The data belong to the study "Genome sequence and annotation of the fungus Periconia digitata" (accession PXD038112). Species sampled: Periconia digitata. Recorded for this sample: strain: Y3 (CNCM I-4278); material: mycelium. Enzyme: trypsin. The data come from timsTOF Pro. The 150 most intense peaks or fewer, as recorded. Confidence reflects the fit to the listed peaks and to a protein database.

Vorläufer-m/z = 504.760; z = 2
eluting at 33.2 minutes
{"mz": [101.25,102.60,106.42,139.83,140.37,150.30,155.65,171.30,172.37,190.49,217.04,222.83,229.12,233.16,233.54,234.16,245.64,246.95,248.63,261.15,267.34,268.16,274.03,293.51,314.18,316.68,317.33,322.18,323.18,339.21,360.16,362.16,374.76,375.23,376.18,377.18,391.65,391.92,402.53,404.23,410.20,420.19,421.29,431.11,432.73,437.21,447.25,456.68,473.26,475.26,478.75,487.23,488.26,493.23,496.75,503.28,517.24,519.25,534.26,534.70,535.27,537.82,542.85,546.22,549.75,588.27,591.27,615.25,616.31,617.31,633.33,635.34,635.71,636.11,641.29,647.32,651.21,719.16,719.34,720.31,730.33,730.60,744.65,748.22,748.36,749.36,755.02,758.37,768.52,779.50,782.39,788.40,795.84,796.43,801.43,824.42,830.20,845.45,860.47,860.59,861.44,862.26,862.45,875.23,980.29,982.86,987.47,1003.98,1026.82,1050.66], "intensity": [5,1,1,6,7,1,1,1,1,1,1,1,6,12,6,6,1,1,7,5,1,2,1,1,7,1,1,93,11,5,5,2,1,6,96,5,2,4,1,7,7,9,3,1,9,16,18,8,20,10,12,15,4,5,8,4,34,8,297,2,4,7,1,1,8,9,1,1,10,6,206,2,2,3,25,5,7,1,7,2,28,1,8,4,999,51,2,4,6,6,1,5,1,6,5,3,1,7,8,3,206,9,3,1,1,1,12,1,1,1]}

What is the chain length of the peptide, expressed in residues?
8 amino acid residues.

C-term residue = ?
Arginine (R).

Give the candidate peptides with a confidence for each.
FLDVPDFR, probability 0.99

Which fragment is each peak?
y6 748.36
y4 534.26
y5 633.33
y7 861.44
b3 376.18
y2 322.18
y6 isotope 749.36
y4-17 517.24
y3 437.21
a2 233.16
y2 isotope 323.18
y5-17 616.31
y3-17 420.19
internal-LD 229.12
y5-17 isotope 617.31
y4 isotope 535.27
y7 isotope 862.45

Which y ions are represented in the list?
y2, y3, y4, y5, y6 and y7.

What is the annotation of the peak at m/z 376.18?
m/z 376.18 represents b3, namely the first 3 residues (FLD), charge 1+.

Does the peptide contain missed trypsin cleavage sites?
No missed sites.